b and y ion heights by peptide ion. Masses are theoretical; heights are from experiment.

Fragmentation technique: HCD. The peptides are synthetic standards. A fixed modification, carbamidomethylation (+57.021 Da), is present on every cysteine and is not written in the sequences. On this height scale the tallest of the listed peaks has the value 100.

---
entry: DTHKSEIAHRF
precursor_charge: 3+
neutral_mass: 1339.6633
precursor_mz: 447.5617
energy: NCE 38
mass: [987.537,859.442,811.394,772.410,698.310,643.367,569.268,562.802,530.283,510.249,494.272,482.236,459.246,430.225,406.201,354.141,349.659,322.187,285.138,265.645,230.127,217.082,166.086]
abundance: [5,21,1,6,7,19,5,4,100,1,7,14,58,2,1,12,3,18,1,13,22,9,1]
label: ["y8","y7","b7","y6","b6","y5","b5","y9++","y4","b9++","y8++","b4","y3","y7++","b7++","b3","b6++","y2","b5++","y4++","y3++","b2","y1"]

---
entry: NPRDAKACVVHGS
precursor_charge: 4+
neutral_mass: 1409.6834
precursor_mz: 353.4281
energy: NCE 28
mass: [729.335,658.298,522.251,498.267,464.737,432.887,429.219,400.536,399.199,365.171,300.130,249.637,163.071,106.050]
abundance: [12,15,8,19,14,100,19,8,87,6,67,4,23,22]
label: ["y7","y6","y10++","y5","y9++","y12+++","y8++","y11+++","y4","y7++","y3","y5++","y2","y1"]

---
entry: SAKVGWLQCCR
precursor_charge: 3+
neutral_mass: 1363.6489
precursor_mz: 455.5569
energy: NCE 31
mass: [1078.492,979.424,742.425,736.323,629.341,623.239,603.797,595.776,495.180,443.261,386.240,371.716,368.665,335.150,315.174,287.171,248.094,175.119,168.078,159.076]
abundance: [3,9,9,18,46,100,6,1,84,11,7,1,1,17,5,4,2,28,1,10]
label: ["y8","y7","b7","y5","b6","y4","y9++","b10++","y3","b5","b4","b7++","y5++","y2","b6++","b3","y3++","y1","y2++","b2"]